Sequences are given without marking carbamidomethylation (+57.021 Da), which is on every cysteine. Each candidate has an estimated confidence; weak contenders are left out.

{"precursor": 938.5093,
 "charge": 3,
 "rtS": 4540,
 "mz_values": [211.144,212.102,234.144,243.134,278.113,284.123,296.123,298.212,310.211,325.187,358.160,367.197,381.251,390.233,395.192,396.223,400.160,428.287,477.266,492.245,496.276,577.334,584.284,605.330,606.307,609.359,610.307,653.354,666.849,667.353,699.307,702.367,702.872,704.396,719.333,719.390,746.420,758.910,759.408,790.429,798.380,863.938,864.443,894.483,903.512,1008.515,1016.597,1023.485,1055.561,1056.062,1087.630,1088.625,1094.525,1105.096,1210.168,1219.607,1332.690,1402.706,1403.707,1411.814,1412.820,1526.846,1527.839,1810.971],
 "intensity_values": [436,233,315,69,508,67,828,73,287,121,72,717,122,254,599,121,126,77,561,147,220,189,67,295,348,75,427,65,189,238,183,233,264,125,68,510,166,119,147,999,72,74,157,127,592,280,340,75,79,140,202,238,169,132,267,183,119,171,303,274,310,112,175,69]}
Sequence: [Gln->pyro-Glu]-QSPVPLVADIHFDPNLALIALESGVSK - almost certain, 99%
Formula: C129H205N31O39 | Error: +1.8 ppm | Backbone bonds with an ion: 17 of 26 | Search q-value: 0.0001 | Protein's organism: Coprothermobacter proteolyticus | Observed mass: 2812.506 Da | Residues the ladder does not order: Q1-P3, A8-I10, H11-F12, P14-L16, G24-V25, S26-K27
Peak labels: 790.429 (y8) | 296.123 (b3) | 367.197 (a4) | 395.192 (b4) | 903.512 (y9) | 477.266 (y5) | 719.390 (y7) | 278.113 (b3-H2O) | 211.144 (internal-PL) | 606.307 (y6) | 1016.597 (y10) | 234.144 (y2) | 1412.820 (y14 iso1) | 605.330 (b6) | 310.211 (internal-VPL) | 1411.814 (y14) | 1210.168 (y23++) | 390.233 (y4) | 1088.625 (y11 iso1) | 702.367 (y7-NH3) | 212.102 (internal-PN) | 496.276 (internal-PLVAD) | 1087.630 (y11) | 577.334 (a6) | 1527.839 (y15 iso1) | 1402.706 (b13) | 492.245 (b5) | 1056.062 (y20++ iso1) | 1105.096 (y21++) | 400.160 (internal-HFD) | 704.396 (b7) | 381.251 (internal-PLVA) | 396.223 (internal-PNLA) | 325.187 (internal-PNL) | 1526.846 (y15) | 1055.561 (y20++) | 609.359 (internal-PLVADI) | 863.938 (b16++) | 298.212 (internal-LAL) | 1810.971 (y17) | 243.134 (internal-LE)

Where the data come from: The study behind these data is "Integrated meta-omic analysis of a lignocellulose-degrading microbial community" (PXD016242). The sample: organism: SEM1b microbial consortium (Ruminiclostridium thermocellum, Coprothermobacter proteolyticus, Methanothermobacter thermautotrophicus and others); material: cells from culture; medium: spruce cellulose medium; time: 13 h. The digest was prepared with trypsin. Fragmentation: HCD; instrument: Q Exactive.